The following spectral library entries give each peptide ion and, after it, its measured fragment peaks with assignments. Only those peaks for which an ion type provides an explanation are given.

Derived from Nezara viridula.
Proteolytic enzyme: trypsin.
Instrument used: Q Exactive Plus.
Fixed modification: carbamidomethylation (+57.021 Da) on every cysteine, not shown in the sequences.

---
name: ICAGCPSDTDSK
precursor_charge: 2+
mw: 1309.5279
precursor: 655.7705
ions:
  129.102: 120  # y1-18
  133.043: 108  # imm C(cam)
  147.113: 43  # y1
  204.080: 108  # int. CA-28
  232.075: 128  # int. CA
  234.145: 167  # y2
  246.127: 194  # a2
  274.122: 585  # b2
  289.096: 184  # int. CAG
  345.159: 134  # b3
  349.171: 46  # y3
  374.183: 17  # a4
  402.182: 68  # b4
  449.127: 97  # int. CAGC
  450.219: 119  # y4
  516.195: 133  # int. PSDTD
  534.218: 35  # a5
  562.211: 38  # b5
  565.245: 49  # y5
  590.222: 47  # y11-18^2
  599.230: 185  # y11^2
  652.283: 42  # y6
  731.326: 55  # y7-18
  749.331: 999  # y7
  892.337: 34  # y8-17
  909.366: 146  # y8
  966.383: 515  # y9
  1019.406: 47  # y10-18
  1037.420: 943  # y10
  1197.444: 122  # y11
Match probability: 0.99

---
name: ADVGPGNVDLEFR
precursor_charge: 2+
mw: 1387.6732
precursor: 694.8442
ions:
  120.080: 32  # imm F
  127.086: 108  # int. GP-28
  155.081: 122  # int. GP
  157.097: 46  # int. VG
  159.076: 42  # a2
  175.119: 107  # y1
  187.071: 113  # b2
  212.103: 38  # int. GPG
  258.144: 34  # a3
  268.128: 36  # b3-18
  269.124: 116  # int. PGN
  272.123: 77  # int. DVG
  286.140: 70  # b3
  315.166: 38  # a4
  322.187: 346  # y2
  325.149: 28  # b4-18
  326.146: 68  # int. GPGN
  343.161: 132  # b4
  368.194: 56  # int. PGNV
  451.229: 161  # y3
  483.220: 50  # int. PGNVD
  515.253: 58  # y9-17^2
  523.766: 999  # y9^2
  543.272: 52  # y10-18^2
  543.766: 104  # y10-17^2
  552.277: 509  # y10^2
  564.313: 331  # y4
  594.250: 36  # b7-17
  601.810: 162  # y11^2
  679.340: 729  # y5
  685.836: 68  # precursor-18^2
  778.408: 350  # y6
  892.451: 233  # y7
  932.447: 28  # y8-17
  949.472: 341  # y8
  1046.525: 747  # y9
  1086.521: 37  # y10-17
  1103.545: 643  # y10
Match probability: 0.99

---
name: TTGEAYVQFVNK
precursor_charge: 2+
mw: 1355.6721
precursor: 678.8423
ions:
  120.081: 164  # imm F
  129.102: 240  # y1-18
  130.086: 813  # y1-17
  136.075: 129  # imm Y
  141.066: 139  # int. TG-18
  147.113: 185  # y1
  159.076: 219  # int. TG
  169.060: 100  # int. GE-18
  175.107: 999  # a2
  185.092: 281  # b2-18
  187.071: 202  # int. GE
  200.139: 132  # int. VQ-28
  201.087: 81  # int. EA
  203.102: 820  # b2
  228.134: 111  # int. VQ
  242.113: 376  # b3-18
  244.129: 109  # y2-17
  258.108: 255  # int. GEA
  260.124: 110  # b3
  261.155: 535  # y2
  288.117: 160  # int. TGE
  359.155: 106  # int. TGEA
  360.223: 258  # y3
  371.155: 100  # b4-18
  375.201: 153  # int. VQF
  389.165: 156  # b4
  391.194: 110  # int. YVQ
  442.193: 155  # b5-18
  460.204: 79  # b5
  507.291: 413  # y4
  538.264: 86  # int. YVQF
  605.253: 97  # b6-18
  618.324: 188  # y5-17
  635.351: 530  # y5
  734.418: 714  # y6
  897.480: 744  # y7
  968.518: 760  # y8
  1097.566: 141  # y9
  1154.581: 959  # y10
Match probability: 0.99

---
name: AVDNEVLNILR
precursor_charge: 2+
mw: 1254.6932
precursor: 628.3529
ions:
  88.040: 36  # imm D
  143.118: 999  # a2
  171.113: 410  # b2
  175.118: 271  # y1
  228.134: 54  # int. LN
  230.077: 144  # int. DN
  244.093: 59  # int. NE
  258.144: 60  # a3
  286.138: 108  # b3
  288.203: 171  # y2
  341.219: 60  # int. LNI
  359.119: 150  # int. DNE
  383.155: 89  # b4-17
  401.285: 119  # y3
  458.189: 60  # int. VDNE
  512.195: 146  # b5-17
  515.329: 359  # y4
  529.226: 191  # b5
  727.480: 726  # y6
  856.526: 224  # y7
  970.567: 284  # y8
  1068.569: 111  # y9-17
  1085.593: 687  # y9
Match probability: 0.99

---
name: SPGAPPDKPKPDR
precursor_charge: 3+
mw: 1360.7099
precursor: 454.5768
ions:
  157.098: 260  # a2
  175.119: 201  # y1
  185.092: 189  # b2
  242.114: 162  # b3
  310.141: 88  # int. PPD
  313.152: 79  # b4
  370.724: 95  # y6^2
  425.567: 305  # y12^3
  476.764: 90  # y8^2
  525.291: 999  # y9^2
  589.323: 339  # y11^2
  612.351: 84  # y5
Match probability: 0.99